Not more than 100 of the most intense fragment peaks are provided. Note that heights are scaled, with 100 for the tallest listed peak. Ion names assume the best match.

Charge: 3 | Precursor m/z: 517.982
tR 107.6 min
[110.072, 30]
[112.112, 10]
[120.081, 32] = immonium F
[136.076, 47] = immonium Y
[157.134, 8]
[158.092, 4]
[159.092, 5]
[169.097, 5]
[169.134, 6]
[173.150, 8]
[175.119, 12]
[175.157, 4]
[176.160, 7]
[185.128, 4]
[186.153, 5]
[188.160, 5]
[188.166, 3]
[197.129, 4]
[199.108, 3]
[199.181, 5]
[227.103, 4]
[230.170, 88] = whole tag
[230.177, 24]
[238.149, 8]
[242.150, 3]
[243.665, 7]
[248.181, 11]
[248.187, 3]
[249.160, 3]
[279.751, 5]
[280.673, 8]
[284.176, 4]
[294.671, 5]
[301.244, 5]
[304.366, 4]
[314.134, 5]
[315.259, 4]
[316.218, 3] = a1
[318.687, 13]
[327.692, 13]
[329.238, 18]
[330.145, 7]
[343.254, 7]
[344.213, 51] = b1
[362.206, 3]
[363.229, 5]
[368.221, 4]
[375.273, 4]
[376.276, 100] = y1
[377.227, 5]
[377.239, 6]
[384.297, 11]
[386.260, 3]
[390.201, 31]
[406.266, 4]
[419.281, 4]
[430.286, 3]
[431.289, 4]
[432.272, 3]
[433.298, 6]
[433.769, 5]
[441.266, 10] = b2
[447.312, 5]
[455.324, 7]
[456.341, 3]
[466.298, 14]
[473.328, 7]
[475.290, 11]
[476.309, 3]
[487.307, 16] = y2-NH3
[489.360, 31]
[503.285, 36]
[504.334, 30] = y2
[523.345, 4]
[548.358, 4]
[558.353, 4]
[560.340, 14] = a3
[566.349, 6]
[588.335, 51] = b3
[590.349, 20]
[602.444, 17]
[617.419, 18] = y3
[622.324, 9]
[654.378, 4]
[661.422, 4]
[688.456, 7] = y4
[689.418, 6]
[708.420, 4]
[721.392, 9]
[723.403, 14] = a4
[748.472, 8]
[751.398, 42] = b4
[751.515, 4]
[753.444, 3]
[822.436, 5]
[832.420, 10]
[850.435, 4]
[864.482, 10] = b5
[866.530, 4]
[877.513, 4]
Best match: [TMT6plex]-NPFYLALQK[TMT6plex] [confident]
Mods: a TMT 6/10/11-plex tag on the N-terminus and a TMT 6/10/11-plex tag on K9; Chemical formula: C69[13C]8H120N14[15N]2O17; Monoisotopic mass: 1550.9226 Da; Explained intensity: 45%; Protein: Ankyrin repeat domain-containing protein 27 (ANKRD27, Q96NW4); Protein positions: 11-19; Precursor neutral mass: 1550.924 Da; Residues whose order the peaks leave open: none

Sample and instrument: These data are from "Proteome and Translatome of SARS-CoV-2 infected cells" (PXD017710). The sample comes from Homo sapiens. Sample details: run type: fraction series; material: cells; fraction: 8. Enzymatic digestion was performed using trypsin. The instrument was Q Exactive HF, and the fragmentation method was HCD.